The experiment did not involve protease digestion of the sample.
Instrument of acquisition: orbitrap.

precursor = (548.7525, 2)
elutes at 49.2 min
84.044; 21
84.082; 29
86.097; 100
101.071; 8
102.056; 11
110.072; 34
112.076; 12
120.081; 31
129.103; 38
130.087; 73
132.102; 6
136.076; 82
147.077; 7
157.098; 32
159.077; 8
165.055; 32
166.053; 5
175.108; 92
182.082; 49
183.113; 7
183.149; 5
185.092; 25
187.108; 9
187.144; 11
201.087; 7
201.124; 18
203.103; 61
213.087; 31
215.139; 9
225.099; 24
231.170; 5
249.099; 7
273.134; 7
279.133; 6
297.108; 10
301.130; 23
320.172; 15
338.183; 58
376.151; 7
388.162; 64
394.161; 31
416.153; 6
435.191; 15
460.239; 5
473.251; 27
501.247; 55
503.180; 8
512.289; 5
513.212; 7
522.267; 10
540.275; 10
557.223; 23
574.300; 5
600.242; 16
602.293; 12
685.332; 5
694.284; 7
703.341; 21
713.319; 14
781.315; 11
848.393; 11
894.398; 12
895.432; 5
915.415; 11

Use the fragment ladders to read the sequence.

A neutral mass of 1095.490 Da follows from the precursor at m/z 548.7525 with charge 2+.

Reading from the C-terminal end, the y series starts at water plus a proton (19.018):
y1 182.082: +163.064 = Y
y2 297.108: +115.026 = D
y3 394.161: +97.053 = P
y4 557.223: +163.062 = Y
y5 694.284: +137.061 = H
y6 781.315: +87.031 = S
y7 894.398: +113.083 = L/I
Remainder from the last y ion to MH+: 202.10 = perhaps T + T

b series | from N-terminus | start H+ (1.007):
b2 203.103: +202.096 = perhaps A + M, or C + V, or T + T (order unknown)
b? 540.275: +337.172 = residues left unassigned
b? 703.341: +163.066 = Y
b? 915.415: +212.074 = perhaps D + P (order unknown)
Subtracting water and the last b ion from MH+: 163.07 = Y

These steps get as far as (202.096 Da)LSHYPDY, leaving the gaps open. Mass does not tell L from I, so L stands for either.

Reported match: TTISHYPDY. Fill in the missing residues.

The gap of 202.096 is TT, calculated 202.095.
The whole peptide comes to 1095.487 Da, against 1095.490 measured.

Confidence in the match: 99%
Assigned peaks: 86.10 (L/I immonium) | 175.11 (a2) | 136.08 (Y immonium) | 388.16 (int(SHY)) | 203.10 (b2) | 338.18 (int(ISH)) | 501.25 (int(ISHY)) | 182.08 (y1) | 110.07 (H immonium) | 213.09 (int(PD)) | 394.16 (y3) | 185.09 (b2-H2O) | 225.10 (int(SH)) | 301.13 (int(HY)) | 557.22 (y4) | 703.34 (b6) | 201.12 (int(IS)) | 320.17 (int(ISH-H2O)) | 894.40 (y7) | 187.14 (int(TI-CO)) | 781.32 (y6) | 915.42 (b8) | 297.11 (y2) | 522.27 (b5-H2O) | 540.28 (b5) | 215.14 (int(TI)) | 376.15 (y3-H2O) | 273.13 (int(HY-CO)) | 513.21 (int(HYPD)) | 694.28 (y5) | 183.11 (int(IS-H2O)) | 685.33 (b6-H2O)